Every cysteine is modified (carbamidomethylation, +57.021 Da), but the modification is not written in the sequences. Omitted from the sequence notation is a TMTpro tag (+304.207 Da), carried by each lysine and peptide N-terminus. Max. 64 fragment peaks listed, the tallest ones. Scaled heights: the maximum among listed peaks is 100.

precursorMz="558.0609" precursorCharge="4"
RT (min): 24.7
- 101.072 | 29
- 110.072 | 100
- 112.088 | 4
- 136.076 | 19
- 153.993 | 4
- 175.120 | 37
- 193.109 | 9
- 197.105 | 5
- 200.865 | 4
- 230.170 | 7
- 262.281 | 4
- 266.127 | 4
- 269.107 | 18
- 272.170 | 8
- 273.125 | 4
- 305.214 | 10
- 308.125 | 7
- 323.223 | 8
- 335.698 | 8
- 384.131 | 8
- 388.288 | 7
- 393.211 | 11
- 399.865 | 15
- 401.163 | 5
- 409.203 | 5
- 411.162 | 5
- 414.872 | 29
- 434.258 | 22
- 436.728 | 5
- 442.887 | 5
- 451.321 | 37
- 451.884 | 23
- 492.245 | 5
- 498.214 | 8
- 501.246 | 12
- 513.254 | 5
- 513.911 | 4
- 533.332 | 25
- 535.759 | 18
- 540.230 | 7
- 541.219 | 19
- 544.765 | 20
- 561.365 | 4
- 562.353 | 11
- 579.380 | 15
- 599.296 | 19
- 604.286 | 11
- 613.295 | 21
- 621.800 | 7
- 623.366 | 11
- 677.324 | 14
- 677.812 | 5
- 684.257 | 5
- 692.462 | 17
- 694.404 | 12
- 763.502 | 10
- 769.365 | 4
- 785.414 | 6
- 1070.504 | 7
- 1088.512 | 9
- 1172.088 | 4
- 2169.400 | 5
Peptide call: EVHDSESHQLALQK
Conf.: almost certain, 99%
Molecular formula: C84[13C]14H159N23[15N]4O31 | Theoretical neutral mass: 2228.2046 Da | Error: +4.4 ppm | Bonds covered: 13 of 13 | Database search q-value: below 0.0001 | Source protein: Serine/threonine-protein kinase MRCK beta (Cdc42bpb, Q7TT50)
Interpreted peaks: Imm-Q at 101.072; Imm-H at 110.072; internal-HQ at 266.127; intact tag at 305.214; b3++ at 335.698; b4++ at 393.211; b8+++ at 409.203; b1 at 434.258; b5++ at 436.728; y1 at 451.321; b9+++ at 451.884; b6-H2O++ at 492.245; b6++ at 501.246; b11+++ at 513.254; b2 at 533.332; b7-H2O++ at 535.759; b7++ at 544.765; y2-H2O at 561.365; y2-NH3 at 562.353; y2 at 579.380; b8-H2O++ at 604.286; b8++ at 613.295; b9++ at 677.324; y3 at 692.462; y4 at 763.502; b4 at 785.414; b7-H2O at 1070.504; b7 at 1088.512

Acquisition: Organism: Mus musculus. Sample conditions: material: medial prefrontal cortex. Proteins were proteolysed with trypsin. Analysis was carried out on Orbitrap Fusion Lumos.